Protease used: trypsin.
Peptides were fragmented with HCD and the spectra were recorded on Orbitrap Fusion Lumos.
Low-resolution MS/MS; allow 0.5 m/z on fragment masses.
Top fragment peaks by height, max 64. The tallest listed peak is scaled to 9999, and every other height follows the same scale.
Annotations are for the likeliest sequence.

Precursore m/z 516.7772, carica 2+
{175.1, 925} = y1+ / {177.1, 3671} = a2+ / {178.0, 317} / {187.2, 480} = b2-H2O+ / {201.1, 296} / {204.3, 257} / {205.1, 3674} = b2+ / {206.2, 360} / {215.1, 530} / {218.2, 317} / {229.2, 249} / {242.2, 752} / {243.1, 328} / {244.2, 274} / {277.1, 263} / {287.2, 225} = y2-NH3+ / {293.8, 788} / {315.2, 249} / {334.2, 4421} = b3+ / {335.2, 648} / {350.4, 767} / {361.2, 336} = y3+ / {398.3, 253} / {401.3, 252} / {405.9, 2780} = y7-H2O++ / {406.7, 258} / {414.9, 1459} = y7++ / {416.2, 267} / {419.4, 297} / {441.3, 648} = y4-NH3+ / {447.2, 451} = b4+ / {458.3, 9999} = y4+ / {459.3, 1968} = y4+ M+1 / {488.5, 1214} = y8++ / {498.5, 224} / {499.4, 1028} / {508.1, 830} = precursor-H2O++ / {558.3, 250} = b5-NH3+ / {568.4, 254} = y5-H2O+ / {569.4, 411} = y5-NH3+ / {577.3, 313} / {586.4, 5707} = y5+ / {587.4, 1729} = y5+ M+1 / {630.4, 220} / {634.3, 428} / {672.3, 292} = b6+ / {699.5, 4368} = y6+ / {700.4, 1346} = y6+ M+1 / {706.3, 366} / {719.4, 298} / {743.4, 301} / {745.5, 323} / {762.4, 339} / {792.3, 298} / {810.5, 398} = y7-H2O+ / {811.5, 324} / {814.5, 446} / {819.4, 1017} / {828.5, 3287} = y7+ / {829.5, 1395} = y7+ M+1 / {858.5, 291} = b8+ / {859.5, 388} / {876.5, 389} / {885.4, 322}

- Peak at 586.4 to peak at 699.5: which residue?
  A difference of 113.1 is observed; it matches leucine or isoleucine (L/I), residue mass 113.1.

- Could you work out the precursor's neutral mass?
  M = (m/z − 1.00728) × 2 = 1031.540 Da.

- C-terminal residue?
  Arginine [R].

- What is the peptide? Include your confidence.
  {"GFEIKPGER": "99%"}